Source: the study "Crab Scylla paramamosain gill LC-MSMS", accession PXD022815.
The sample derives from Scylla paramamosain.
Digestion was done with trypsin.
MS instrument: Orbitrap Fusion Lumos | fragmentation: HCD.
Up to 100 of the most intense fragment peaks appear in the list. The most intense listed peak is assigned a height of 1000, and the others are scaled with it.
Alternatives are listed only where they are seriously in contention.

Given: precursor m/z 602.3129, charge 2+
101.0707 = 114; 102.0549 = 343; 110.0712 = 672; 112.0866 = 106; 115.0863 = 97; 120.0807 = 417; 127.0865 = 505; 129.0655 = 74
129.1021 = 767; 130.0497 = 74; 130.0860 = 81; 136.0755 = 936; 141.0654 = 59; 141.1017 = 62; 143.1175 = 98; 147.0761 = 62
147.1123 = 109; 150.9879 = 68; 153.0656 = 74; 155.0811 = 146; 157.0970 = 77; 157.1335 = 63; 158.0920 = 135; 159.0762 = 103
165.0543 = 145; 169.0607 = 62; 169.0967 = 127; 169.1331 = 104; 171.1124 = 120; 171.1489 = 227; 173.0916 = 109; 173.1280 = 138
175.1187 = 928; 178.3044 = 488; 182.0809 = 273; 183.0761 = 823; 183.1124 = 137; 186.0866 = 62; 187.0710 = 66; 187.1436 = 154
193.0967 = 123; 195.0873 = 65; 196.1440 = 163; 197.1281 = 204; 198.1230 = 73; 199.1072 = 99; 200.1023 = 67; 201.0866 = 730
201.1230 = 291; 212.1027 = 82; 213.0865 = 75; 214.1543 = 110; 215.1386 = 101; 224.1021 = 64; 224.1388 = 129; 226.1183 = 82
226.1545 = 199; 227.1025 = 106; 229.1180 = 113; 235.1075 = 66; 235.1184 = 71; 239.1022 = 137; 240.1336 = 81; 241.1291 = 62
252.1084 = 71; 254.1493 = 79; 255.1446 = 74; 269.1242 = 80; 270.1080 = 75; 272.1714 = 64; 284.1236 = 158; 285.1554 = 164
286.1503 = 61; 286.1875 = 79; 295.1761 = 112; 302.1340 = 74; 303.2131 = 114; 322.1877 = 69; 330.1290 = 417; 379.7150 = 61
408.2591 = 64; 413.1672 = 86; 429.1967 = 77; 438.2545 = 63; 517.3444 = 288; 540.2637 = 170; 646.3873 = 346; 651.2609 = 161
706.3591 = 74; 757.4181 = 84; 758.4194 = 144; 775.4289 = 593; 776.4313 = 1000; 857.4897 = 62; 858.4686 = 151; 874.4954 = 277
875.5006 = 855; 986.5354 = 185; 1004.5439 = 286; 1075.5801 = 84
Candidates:
1. [Acetyl]-SAEVEETLKR, probability 99%
Mods: acetylation on the N-terminus; Formula: C50H86N14O20; Bonds covered: 8 of 9; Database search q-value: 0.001
Assignments: 175.1187 y_1, 303.2131 y_2, 517.3444 y_4, 646.3873 y_5, 775.4289 y_6, 874.4954 y_7, 130.0497 b_1, 201.0866 b_2, 330.1290 b_3, 429.1967 b_4, 158.0920 y_1-17, 286.1875 y_2-17, 757.4181 y_6-18, 183.0761 b_2-18, 102.0549 a_1, 173.0916 a_2, 302.1340 a_3, 112.0866 imm R-17